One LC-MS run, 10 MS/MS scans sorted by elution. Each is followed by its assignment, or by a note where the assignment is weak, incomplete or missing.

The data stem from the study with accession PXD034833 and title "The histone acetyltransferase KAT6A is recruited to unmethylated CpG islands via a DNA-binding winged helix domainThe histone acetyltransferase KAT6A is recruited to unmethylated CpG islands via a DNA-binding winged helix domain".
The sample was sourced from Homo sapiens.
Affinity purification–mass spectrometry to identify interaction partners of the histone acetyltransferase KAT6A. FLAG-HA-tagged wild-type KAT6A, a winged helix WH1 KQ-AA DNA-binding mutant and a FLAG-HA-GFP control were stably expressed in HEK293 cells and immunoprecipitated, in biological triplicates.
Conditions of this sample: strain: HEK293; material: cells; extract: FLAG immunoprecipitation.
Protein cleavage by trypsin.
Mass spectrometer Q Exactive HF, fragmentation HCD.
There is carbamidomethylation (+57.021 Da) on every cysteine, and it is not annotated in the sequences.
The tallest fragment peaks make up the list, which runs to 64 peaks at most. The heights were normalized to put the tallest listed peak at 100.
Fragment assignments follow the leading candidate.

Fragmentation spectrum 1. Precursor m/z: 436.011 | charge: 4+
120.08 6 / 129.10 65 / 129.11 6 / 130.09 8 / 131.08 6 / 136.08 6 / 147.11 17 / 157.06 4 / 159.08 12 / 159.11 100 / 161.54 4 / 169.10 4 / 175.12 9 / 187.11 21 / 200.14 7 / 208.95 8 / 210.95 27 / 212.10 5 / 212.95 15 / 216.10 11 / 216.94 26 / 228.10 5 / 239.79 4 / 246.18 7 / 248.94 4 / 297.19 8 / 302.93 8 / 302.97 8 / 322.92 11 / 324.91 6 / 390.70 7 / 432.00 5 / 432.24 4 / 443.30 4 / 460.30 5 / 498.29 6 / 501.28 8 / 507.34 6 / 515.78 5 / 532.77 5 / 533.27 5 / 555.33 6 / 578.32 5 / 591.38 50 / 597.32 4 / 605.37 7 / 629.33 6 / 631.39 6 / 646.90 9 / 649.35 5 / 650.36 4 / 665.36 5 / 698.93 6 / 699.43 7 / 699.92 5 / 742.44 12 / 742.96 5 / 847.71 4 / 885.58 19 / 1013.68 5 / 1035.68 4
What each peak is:
mz,ion
129.10,y1-H2O+
130.09,y1-NH3+
131.08,int AS-CO
147.11,y1+
159.08,int AS
159.11,a2+
169.10,b2-H2O+
187.11,b2+
200.14,int AK
216.10,int SQ
246.18,y2+
297.19,int PAK
443.30,y8++
507.34,y9++
591.38,y11++
646.90,y12-NH3++
698.93,y13++
699.43,y13++ M+1
742.44,y14++
885.58,y8+
1013.68,y9+
Possible sequences:
1. SVASSQPAKPTKVTLVK 0.99
Elemental formula: C77H137N21O24
Theoretical neutral mass: 1740.0145 Da
From protein: Tight junction protein 1 (TJP1, Q07157)
Stretches of unproven order: S1-V2, S5-Q6, P7-A8, P10-L15

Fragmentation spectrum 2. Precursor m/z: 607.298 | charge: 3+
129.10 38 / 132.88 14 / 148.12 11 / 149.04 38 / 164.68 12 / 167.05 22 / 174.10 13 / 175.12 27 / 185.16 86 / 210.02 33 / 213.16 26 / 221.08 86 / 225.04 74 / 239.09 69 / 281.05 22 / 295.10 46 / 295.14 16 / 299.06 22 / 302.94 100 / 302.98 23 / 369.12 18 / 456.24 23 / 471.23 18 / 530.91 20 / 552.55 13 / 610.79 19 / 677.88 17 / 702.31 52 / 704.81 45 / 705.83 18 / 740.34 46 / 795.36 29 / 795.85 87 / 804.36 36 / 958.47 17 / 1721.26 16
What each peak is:
mz,ion
175.12,y1+
185.16,a2+
213.16,b2+
471.23,y8-NH3++
610.79,y10++
702.31,y6+
704.81,y12++
740.34,y13++
795.36,y14-H2O++
795.85,y14-NH3++
804.36,y14++
958.47,y8+
Possible sequences:
1. VIQAGMFDQKSSSHER 0.90
Elemental formula: C76H122N24O26S
Theoretical neutral mass: 1818.8683 Da
Stretches of unproven order: V1-I2, G5-M6, F7-D8, Q9-K10, S11-E15

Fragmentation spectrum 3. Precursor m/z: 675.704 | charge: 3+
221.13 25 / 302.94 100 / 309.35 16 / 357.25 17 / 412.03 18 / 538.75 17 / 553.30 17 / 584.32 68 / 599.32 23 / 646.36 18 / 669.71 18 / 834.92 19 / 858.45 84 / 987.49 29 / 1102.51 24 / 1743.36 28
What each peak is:
mz,ion
357.25,y3+
584.32,b10++
599.32,y11++
646.36,y6+
669.71,precursor-H2O+++
834.92,b15++
858.45,y8+
987.49,y9+
Possible sequences:
1. KRDVKNSPLEPDTSTPLK 0.60

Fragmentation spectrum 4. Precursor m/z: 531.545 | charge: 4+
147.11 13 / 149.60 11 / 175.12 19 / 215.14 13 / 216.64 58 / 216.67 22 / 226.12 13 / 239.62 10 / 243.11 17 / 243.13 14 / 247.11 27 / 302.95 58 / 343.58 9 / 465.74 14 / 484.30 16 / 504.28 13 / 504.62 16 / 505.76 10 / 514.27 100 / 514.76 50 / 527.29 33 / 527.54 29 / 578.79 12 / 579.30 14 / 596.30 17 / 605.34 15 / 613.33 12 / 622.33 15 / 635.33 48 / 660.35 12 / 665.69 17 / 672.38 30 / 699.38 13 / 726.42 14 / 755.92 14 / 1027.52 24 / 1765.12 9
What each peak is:
mz,ion
147.11,y1+
215.14,int IE-CO
226.12,b2-NH3+
243.11,int NQ
243.13,int IE
465.74,y8++
484.30,b4+
504.28,y13+++
504.62,y13+++ M+1
505.76,y9-NH3++
514.27,y9++
527.29,precursor-NH3++++
527.54,precursor-NH3++++ M+1
578.79,y10++
596.30,b5-NH3+
613.33,b5+
635.33,y11++
665.69,y17+++
699.38,y12++
726.42,b6+
755.92,y13++
1027.52,y9+
Possible sequences:
1. KNQIEIKLEPPQRNNSSK 0.99
Elemental formula: C90H155N29O30
Theoretical neutral mass: 2122.1495 Da
From protein: TGF-beta-activated kinase 1 and MAP3K7-binding protein 2 (TAB2, Q9NYJ8)
Stretches of unproven order: N2-I4, P11-S17

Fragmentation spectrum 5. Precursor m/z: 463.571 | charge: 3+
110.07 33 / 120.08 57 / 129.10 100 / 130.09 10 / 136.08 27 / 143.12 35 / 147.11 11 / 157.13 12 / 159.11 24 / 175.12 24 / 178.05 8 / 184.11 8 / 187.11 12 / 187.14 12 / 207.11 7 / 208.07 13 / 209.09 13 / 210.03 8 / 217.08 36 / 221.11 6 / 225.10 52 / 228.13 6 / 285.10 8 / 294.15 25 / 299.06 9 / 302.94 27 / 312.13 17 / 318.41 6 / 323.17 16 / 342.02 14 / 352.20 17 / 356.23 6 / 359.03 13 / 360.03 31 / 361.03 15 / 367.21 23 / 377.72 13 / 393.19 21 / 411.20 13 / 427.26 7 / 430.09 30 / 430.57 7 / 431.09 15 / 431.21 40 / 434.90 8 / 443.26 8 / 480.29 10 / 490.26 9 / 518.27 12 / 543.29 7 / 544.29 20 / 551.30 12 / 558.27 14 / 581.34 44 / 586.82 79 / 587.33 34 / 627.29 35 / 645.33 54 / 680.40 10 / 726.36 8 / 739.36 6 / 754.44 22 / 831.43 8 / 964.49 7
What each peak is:
mz,ion
110.07,immonium H
120.08,immonium F
129.10,y1-H2O+
130.09,y1-NH3+
147.11,y1+
225.10,b2+
294.15,y2+
312.13,b3+
323.17,y5++
352.20,int TIH
367.21,y3-CH4SO+
393.19,b4-H2O+
411.20,b4+
431.21,y3+
480.29,y4-CH4SO+
544.29,y4+
558.27,b5+
581.34,y5-CH4SO+
627.29,b6-H2O+
645.33,y5+
726.36,b7-H2O+
831.43,y7+
Possible sequences:
1. SHSVFSVTIHM[Oxidation]K 0.99
Elemental formula: C61H97N17O18S
Theoretical neutral mass: 1387.6918 Da
From protein: Kinesin-like protein KIF11 (KIF11, P52732)
Stretches of unproven order: S1-H2, S6-V7

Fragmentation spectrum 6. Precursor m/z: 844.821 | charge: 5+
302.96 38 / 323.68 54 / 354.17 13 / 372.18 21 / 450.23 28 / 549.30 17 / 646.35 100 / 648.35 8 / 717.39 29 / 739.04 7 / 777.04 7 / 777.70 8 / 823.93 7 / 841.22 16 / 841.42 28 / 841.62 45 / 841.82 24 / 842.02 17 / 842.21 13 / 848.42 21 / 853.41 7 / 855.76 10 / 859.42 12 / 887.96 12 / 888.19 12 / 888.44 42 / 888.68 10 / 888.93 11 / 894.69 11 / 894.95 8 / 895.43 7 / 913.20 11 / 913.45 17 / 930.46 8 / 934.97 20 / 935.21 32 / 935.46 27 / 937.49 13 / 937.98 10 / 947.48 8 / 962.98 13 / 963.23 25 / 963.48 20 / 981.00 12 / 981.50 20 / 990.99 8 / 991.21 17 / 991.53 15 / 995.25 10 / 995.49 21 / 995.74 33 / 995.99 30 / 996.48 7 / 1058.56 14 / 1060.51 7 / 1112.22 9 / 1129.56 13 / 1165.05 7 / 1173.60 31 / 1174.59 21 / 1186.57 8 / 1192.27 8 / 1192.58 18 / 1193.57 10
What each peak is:
mz,ion
323.68,y6++
354.17,b3-H2O+
372.18,b3+
450.23,y4+
549.30,y5+
646.35,y6+
717.39,y7+
841.22,precursor-H2O^5
841.42,precursor-NH3^5
841.62,precursor-NH3^5 M+1
841.82,precursor-NH3^5 M+2
842.02,precursor-NH3^5 M+3
848.42,y8+
887.96,y16++
937.49,y17++
981.00,y18++
981.50,y18++ M+1
1165.05,b21-H2O++
1173.60,y11+
Possible sequences:
1. ELEISVGKSVSHENKEQDSYSVESEKKPEVMAPVSSTR 0.90
Elemental formula: C178H291N49O67S
Theoretical neutral mass: 4219.0591 Da
From protein: Histone acetyltransferase KAT6A (KAT6A, Q92794)
Stretches of unproven order: E1-E3, I4-Y20, E23-K27, P28-V30, S35-R38

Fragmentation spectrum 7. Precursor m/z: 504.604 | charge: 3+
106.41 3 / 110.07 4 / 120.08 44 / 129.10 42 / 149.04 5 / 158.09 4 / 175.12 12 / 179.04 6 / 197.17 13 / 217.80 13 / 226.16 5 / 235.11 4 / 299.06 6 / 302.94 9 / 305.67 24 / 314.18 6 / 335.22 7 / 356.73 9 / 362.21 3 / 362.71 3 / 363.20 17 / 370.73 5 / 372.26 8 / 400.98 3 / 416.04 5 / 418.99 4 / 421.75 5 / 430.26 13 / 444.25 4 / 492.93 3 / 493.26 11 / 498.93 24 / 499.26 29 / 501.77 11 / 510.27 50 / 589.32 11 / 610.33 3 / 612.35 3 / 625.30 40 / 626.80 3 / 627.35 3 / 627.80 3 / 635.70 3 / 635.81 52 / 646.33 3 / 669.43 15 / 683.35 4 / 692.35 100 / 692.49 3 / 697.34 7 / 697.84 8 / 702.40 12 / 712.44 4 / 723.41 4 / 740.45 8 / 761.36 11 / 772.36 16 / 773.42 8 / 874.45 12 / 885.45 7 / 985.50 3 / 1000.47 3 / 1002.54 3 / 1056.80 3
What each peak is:
mz,ion
120.08,immonium F
158.09,y1-NH3+
175.12,y1+
235.11,int FS
305.67,b5-NH3++
314.18,b5++
362.21,b6-NH3++
363.20,y3+
370.73,b6++
444.25,b7++
493.26,b8-NH3++
498.93,precursor-NH3+++
499.26,int INRD
501.77,b8++
510.27,y4+
610.33,b5-NH3+
625.30,y5+
626.80,y10-H2O++
627.35,b5+
635.81,y10++
683.35,y11-H2O++
692.35,y11++
712.44,a6+
723.41,b6-NH3+
740.45,b6+
772.36,y6+
885.45,y7+
1000.47,y8+
1002.54,b8+
Possible sequences:
1. KINRDLFDFSTR 0.99
Elemental formula: C67H106N20O20
Theoretical neutral mass: 1510.7892 Da
From protein: WD repeat-containing protein 18 (WDR18, Q9BV38)
Stretches of unproven order: N3-R4, S10-T11

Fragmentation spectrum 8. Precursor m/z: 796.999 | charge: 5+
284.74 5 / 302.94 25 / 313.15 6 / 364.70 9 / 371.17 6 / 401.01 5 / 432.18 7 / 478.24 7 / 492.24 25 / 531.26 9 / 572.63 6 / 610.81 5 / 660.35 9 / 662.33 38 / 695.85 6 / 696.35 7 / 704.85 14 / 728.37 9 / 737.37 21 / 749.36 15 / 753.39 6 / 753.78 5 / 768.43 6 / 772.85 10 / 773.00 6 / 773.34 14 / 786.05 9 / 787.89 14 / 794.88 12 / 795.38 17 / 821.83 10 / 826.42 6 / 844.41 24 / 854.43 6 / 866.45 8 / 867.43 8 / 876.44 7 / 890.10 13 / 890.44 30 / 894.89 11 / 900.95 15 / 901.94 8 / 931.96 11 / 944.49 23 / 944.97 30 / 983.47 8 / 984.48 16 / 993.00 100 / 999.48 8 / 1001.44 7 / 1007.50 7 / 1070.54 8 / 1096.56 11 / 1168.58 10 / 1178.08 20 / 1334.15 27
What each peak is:
mz,ion
313.15,int PGSA
364.70,y5++
371.17,int PSW
531.26,int PYGNV
662.33,y16+++
737.37,y11++
749.36,b7+
794.88,y12++
795.38,y12++ M+1
844.41,y13++
900.95,y14++
984.48,y16-NH3++
993.00,y16++
1178.08,y19++
1334.15,y23++
Possible sequences:
1. AFPYGNVAFPHLPGSAPSWPSLVDTSKQWDYYARR 0.90
Elemental formula: C187H262N48O50
Theoretical neutral mass: 3979.9434 Da
From protein: Pre-mRNA 3'-end-processing factor FIP1 (FIP1L1, Q6UN15)
Stretches of unproven order: A1-V7, A8-L12, P13-A16, P17-W19, P20-S21, T25-D30, Y31-R35

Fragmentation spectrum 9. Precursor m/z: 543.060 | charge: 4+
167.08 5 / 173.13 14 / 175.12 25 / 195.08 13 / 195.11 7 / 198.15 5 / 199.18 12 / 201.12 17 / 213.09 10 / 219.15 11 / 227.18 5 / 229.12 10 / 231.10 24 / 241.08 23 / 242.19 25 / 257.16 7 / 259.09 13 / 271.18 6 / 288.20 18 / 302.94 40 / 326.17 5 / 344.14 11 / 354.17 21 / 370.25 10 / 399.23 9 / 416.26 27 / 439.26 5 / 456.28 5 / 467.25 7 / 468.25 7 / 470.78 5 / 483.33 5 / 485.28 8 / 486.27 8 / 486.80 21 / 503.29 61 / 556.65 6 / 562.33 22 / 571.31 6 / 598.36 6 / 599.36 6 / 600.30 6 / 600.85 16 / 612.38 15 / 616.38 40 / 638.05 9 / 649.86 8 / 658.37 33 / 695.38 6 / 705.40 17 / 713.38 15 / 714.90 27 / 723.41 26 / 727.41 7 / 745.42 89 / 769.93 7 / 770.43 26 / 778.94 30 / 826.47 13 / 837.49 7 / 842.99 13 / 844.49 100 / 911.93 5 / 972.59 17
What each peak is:
mz,ion
173.13,int LS-CO
175.12,y1+
199.18,int LL-CO
201.12,int LS
227.18,int LL
229.12,int LD
231.10,a2+
241.08,b2-H2O+
242.19,int LK
257.16,int KQ
259.09,b2+
271.18,y2-NH3+
288.20,y2+
344.14,int LDD
354.17,b3-H2O+
370.25,int LKQ
399.23,y3-NH3+
416.26,y3+
456.28,int DLKV
467.25,b4-H2O+
483.33,int LLKQ
485.28,y4-H2O+
486.27,y4-NH3+
486.80,y8++
503.29,y4+
562.33,y14+++
598.36,y5-H2O+
599.36,y5-NH3+
600.85,y10++
616.38,y5+
649.86,y11-NH3++
658.37,y11++
714.90,y12++
723.41,b6-H2O+
727.41,y6-H2O+
745.42,y6+
769.93,y13-H2O++
770.43,y13-NH3++
778.94,y13++
826.47,y7-H2O+
842.99,y14++
844.49,y7+
972.59,y8+
Possible sequences:
1. EELLKQLDDLKVELSQLR 0.99
Elemental formula: C95H165N25O32
Theoretical neutral mass: 2168.2052 Da
From protein: Large ribosomal subunit protein uL29 (RPL35, P42766)
Stretches of unproven order: D9-L10

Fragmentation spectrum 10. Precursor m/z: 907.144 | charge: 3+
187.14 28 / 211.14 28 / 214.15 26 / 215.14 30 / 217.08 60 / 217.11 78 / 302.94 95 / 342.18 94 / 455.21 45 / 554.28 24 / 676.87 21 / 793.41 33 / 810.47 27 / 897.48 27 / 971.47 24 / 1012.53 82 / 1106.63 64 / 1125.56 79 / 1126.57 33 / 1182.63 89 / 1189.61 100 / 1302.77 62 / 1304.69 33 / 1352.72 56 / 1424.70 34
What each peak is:
mz,ion
211.14,int PI
217.08,int SE
342.18,b3+
455.21,int PELD
676.87,y13++
793.41,y22+++
810.47,y7+
1012.53,y9+
1125.56,b10+
1182.63,y11+
1189.61,y22++
1352.72,y13+
1424.70,b13+
Possible sequences:
1. MPIPELDLSELEGLGLSDTATYKVK 0.90
Elemental formula: C121H199N27O41S
Theoretical neutral mass: 2718.4037 Da
From protein: Protein AF1q (MLLT11, Q13015)
Stretches of unproven order: M1-I3, P4-E10, L11-E12, G15-L16, S17-D18, T19-K25